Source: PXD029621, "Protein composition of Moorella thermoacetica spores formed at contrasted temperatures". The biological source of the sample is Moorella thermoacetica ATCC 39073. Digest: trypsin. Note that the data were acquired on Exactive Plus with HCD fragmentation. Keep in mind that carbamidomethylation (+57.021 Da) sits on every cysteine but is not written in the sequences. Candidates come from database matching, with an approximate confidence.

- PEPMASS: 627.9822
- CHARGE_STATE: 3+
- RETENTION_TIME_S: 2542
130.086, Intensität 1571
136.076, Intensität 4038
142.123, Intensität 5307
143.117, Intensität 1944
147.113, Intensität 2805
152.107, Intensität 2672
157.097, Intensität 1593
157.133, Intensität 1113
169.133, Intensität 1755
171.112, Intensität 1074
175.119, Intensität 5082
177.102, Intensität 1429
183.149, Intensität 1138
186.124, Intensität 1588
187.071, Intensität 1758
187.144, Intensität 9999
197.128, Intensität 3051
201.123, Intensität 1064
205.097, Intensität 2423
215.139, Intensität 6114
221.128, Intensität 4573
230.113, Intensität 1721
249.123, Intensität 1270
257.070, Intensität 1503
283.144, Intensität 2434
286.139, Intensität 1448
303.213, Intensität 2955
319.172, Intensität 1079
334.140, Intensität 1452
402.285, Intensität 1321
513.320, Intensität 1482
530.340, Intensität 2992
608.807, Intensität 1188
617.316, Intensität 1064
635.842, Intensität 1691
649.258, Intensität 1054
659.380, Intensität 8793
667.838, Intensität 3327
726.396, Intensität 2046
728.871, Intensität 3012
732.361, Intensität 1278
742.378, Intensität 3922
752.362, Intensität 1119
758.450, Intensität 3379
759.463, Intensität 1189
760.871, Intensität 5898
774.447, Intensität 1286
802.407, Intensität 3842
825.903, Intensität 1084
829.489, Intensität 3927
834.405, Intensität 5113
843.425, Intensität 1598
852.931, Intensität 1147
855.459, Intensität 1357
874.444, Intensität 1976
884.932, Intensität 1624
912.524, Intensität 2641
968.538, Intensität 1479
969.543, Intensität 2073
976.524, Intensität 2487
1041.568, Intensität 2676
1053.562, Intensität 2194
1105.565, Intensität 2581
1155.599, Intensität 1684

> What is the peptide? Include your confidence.
LTFGETQEM[Oxidation]AVEQVRK
Assignment confidence: 99%
Other possibilities: none found

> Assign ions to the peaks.
187.144 is a(2) | 659.380 is y(5) | 215.139 is b(2) | 760.871 is y(13)^2+ | 834.405 is y(14)^2+ | 221.128 is internal TF-28 | 829.489 is y(7) | 802.407 is y(14)-64^2+ | 758.450 is y(6) | 667.838 is y(11)^2+ | 197.128 is b(2)-18 | 728.871 is y(13)-64^2+ | 530.340 is y(4) | 303.213 is y(2) | 147.113 is y(1) | 1041.568 is y(9)-64 | 912.524 is y(8)-64 | 1105.565 is y(9) | 976.524 is y(8) | 205.097 is internal FG | 143.117 is internal AV-28 | 187.071 is internal GE | 230.113 is internal TQ | 635.842 is y(11)-64^2+ | 884.932 is y(15)^2+ | 130.086 is y(1)-17 | 334.140 is internal FGE | 177.102 is internal FG-28 | 402.285 is y(3) | 732.361 is y(12)^2+ | 249.123 is internal TF | 608.807 is y(10)-17^2+ | 852.931 is y(15)-64^2+ | 752.362 is y(13)-17^2+ | 171.112 is internal AV | 617.316 is y(10)^2+

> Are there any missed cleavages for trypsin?
1 missed: after R15.

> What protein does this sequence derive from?
Peptidase dimerization (Moth_1646, Q2RHZ1), residues 264 to 279; the same sequence is also encoded elsewhere (other genes: 1).

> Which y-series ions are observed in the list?
y1, y2, y3, y4, y5, y6, y7, y8, y9, y10, y11, y12, y13, y14 and y15.